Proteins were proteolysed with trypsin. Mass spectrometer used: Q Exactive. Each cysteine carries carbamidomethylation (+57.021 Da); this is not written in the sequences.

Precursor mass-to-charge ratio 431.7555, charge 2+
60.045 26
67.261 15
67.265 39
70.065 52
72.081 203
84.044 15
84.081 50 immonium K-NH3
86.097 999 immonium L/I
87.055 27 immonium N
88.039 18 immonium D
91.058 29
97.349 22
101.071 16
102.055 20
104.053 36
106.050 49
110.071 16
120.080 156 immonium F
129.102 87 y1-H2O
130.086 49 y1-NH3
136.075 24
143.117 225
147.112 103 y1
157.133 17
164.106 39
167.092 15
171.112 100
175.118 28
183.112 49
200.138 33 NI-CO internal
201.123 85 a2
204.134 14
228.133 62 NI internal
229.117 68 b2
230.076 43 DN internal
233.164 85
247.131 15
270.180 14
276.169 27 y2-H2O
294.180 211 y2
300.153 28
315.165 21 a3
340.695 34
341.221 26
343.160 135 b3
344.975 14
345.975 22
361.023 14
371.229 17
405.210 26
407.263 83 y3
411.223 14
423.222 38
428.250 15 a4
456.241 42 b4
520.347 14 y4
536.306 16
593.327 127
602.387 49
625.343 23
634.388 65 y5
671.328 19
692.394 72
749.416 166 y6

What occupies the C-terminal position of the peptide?
That is lysine (K).

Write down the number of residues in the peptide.
Number of residues: 7.

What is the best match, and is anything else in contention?
- LDNILFK 0.99